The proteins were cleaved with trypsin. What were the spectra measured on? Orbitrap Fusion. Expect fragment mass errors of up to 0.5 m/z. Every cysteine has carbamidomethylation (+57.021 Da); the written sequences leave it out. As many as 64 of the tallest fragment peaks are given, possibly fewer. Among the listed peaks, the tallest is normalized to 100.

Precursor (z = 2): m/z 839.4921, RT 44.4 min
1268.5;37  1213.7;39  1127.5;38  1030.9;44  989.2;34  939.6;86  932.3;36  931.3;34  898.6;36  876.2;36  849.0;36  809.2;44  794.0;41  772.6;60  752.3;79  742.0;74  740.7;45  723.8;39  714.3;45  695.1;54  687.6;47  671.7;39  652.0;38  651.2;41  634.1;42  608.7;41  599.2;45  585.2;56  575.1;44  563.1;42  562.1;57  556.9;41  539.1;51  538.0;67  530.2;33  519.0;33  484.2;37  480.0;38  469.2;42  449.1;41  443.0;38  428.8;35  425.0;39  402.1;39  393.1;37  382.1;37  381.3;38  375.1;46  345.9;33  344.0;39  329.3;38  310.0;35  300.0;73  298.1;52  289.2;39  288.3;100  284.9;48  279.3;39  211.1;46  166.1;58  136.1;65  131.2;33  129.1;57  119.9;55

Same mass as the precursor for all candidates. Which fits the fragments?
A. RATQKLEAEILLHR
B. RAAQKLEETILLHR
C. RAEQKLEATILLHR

A, i.e. RATQKLEAEILLHR. Tally of matched b and y ions: 7 for A, 5 for B and 4 for C.

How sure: high, 98%
Matched peaks: 329.3 b3, 585.2 b5, 898.6 b8, 129.1 a1